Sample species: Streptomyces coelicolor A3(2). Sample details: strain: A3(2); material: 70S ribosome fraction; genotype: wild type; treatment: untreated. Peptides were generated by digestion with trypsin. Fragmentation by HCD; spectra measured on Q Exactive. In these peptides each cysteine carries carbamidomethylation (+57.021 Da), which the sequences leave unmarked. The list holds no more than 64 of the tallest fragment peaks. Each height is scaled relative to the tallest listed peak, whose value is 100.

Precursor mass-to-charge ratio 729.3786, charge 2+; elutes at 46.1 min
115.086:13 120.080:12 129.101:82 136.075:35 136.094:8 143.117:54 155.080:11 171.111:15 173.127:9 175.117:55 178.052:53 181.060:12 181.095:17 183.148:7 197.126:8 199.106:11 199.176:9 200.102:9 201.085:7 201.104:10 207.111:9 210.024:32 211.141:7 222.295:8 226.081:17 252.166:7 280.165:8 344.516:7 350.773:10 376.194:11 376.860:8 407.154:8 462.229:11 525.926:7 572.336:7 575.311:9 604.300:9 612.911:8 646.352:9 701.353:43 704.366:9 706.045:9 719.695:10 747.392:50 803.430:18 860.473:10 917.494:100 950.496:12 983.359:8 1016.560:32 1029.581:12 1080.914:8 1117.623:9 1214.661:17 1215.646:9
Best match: QDPTVGITALGTER
Posterior probability: 99%
Theoretical neutral mass: 1456.7522 Da; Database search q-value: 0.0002; Measured neutral mass: 1456.743 Da; Residues the ladder does not order: Q1-D2, G11-E13
Ion assignments:
917.494	y9
175.117	y1
747.392	y7
1016.560	y10
1214.661	y12
226.081	b2-H2O
462.229	y4
860.473	y8
646.352	y6
1117.623	y11
575.311	y5